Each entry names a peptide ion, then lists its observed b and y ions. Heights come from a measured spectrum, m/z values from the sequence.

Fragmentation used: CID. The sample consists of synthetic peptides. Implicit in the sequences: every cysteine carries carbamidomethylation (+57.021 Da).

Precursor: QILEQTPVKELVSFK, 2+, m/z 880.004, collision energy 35
294.181 | 8 "y2" / 355.234 | 8 "b3" / 381.213 | 38 "y3" / 480.282 | 15 "y4" / 484.277 | 8 "b4" / 593.366 | 15 "y5" / 612.335 | 8 "b5" / 638.369 | 15 "y11^2+"
640.366 | 23 "b11^2+" / 702.890 | 15 "y12^2+" / 713.383 | 15 "b6" / 722.408 | 15 "y6" / 733.417 | 15 "b13^2+" / 759.432 | 77 "y13^2+" / 806.951 | 15 "b14^2+" / 815.974 | 62 "y14^2+"
850.503 | 31 "y7" / 1046.625 | 100 "y9" / 1147.672 | 46 "y10" / 1275.731 | 23 "y11" / 1279.726 | 8 "b11" / 1378.794 | 15 "b12" / 1404.773 | 15 "y12" / 1517.857 | 15 "y13"

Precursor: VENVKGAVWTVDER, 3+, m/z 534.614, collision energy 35
175.119 | 3 "y1" / 229.118 | 29 "b2" / 259.632 | 2 "y4^2+" / 285.666 | 6 "b5^2+" / 304.162 | 35 "y2" / 310.156 | 12 "y5^2+" / 349.695 | 4 "b7^2+" / 399.229 | 30 "b8^2+"
403.196 | 74 "y6^2+" / 419.188 | 39 "y3" / 442.230 | 4 "b4" / 452.730 | 18 "y7^2+" / 488.248 | 2 "y8^2+" / 492.269 | 33 "b9^2+" / 516.759 | 28 "y9^2+" / 518.257 | 55 "y4"
542.793 | 4 "b10^2+" / 570.325 | 12 "b5" / 580.807 | 3 "y10^2+" / 592.327 | 10 "b11^2+" / 619.305 | 70 "y5" / 627.346 | 2 "b6" / 630.341 | 3 "y11^2+" / 649.841 | 17 "b12^2+"
687.362 | 100 "y12^2+" / 698.383 | 18 "b7" / 714.362 | 1 "b13^2+" / 751.884 | 7 "y13^2+" / 797.452 | 48 "b8" / 805.384 | 32 "y6" / 904.452 | 2 "y7" / 983.531 | 7 "b9"
1032.511 | 1 "y9" / 1084.579 | 1 "b10"

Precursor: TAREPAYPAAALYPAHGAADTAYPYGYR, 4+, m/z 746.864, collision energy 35
328.164 | 22 "y5^2+" / 395.204 | 5 "y3" / 409.695 | 18 "y6^2+" / 443.725 | 5 "b8^2+" / 479.243 | 11 "b9^2+" / 514.762 | 24 "b10^2+" / 550.280 | 44 "b11^2+" / 558.267 | 7 "y4"
579.962 | 2 "b17^3+" / 606.822 | 51 "b12^2+" / 626.326 | 2 "b6" / 627.320 | 4 "b19^3+" / 655.320 | 100 "y5" / 665.662 | 4 "b20^3+" / 688.354 | 33 "b13^2+" / 699.345 | 67 "b21^3+"
700.338 | 9 "y20^3+" / 723.024 | 42 "b22^3+" / 732.688 | 33 "y21^3+" / 736.880 | 2 "b14^2+" / 777.378 | 22 "b23^3+" / 787.043 | 5 "y22^3+" / 789.389 | 24 "b7" / 805.373 | 24 "y15^2+"
810.722 | 4 "y23^3+" / 818.383 | 64 "y6" / 886.905 | 56 "y16^2+" / 889.420 | 15 "y7" / 904.958 | 11 "b18^2+" / 937.445 | 5 "b27^3+" / 938.121 | 4 "y26^3+" / 940.476 | 13 "b19^2+"
943.447 | 29 "y17^2+" / 957.479 | 4 "b9" / 978.966 | 24 "y18^2+" / 997.990 | 13 "b20^2+" / 1014.484 | 11 "y19^2+" / 1048.513 | 9 "b21^2+" / 1050.003 | 5 "y20^2+" / 1084.032 | 80 "b22^2+"
1098.529 | 7 "y21^2+" / 1099.553 | 5 "b11" / 1165.564 | 24 "b23^2+"

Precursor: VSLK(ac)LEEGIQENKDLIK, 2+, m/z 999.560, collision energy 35
373.281 | 14 "y3" / 449.748 | 6 "b8^2+" / 470.297 | 16 "b4" / 488.308 | 13 "y4" / 494.277 | 1 "y8^2+" / 506.290 | 1 "b9^2+" / 570.319 | 4 "b10^2+" / 579.330 | 8 "y10^2+"
583.381 | 6 "b5" / 616.403 | 11 "y5" / 634.840 | 15 "b11^2+" / 643.851 | 2 "y11^2+" / 691.862 | 6 "b12^2+" / 708.372 | 10 "y12^2+" / 712.424 | 9 "b6" / 730.446 | 28 "y6"
755.909 | 7 "b13^2+" / 764.914 | 7 "y13^2+" / 813.423 | 36 "b14^2+" / 841.467 | 29 "b7" / 849.967 | 35 "y14^2+" / 859.488 | 27 "y7" / 869.965 | 8 "b15^2+" / 898.488 | 26 "b8"
906.509 | 37 "y15^2+" / 926.507 | 20 "b16^2+" / 950.025 | 9 "y16^2+" / 987.547 | 40 "y8" / 1011.572 | 17 "b9" / 1100.631 | 20 "y9" / 1139.631 | 13 "b10" / 1157.652 | 100 "y10"
1268.673 | 19 "b11" / 1286.695 | 44 "y11" / 1382.716 | 10 "b12" / 1415.738 | 63 "y12" / 1510.811 | 14 "b13" / 1528.822 | 26 "y13" / 1625.838 | 31 "b14" / 1698.927 | 3 "y14"
1738.922 | 18 "b15" / 1852.006 | 9 "b16"

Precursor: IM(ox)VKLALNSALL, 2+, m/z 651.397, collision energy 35
245.186 | 8 "y2" / 261.127 | 3 "b2" / 316.223 | 1 "y3" / 360.195 | 5 "b3" / 403.255 | 2 "y4" / 471.803 | 1 "y9^2+" / 488.290 | 5 "b4" / 493.789 | 4 "b9^2+"
517.298 | 4 "y5" / 521.337 | 32 "y10^2+" / 529.307 | 71 "b10^2+" / 585.849 | 100 "b11^2+" / 594.855 | 6 "y11^2+" / 601.374 | 8 "b5" / 630.382 | 7 "y6" / 672.411 | 10 "b6"
701.419 | 2 "y7" / 785.495 | 14 "b7" / 814.503 | 3 "y8" / 899.538 | 7 "b8" / 942.598 | 3 "y9" / 986.570 | 3 "b9" / 1041.667 | 6 "y10" / 1057.607 | 40 "b10"
1170.692 | 2 "b11"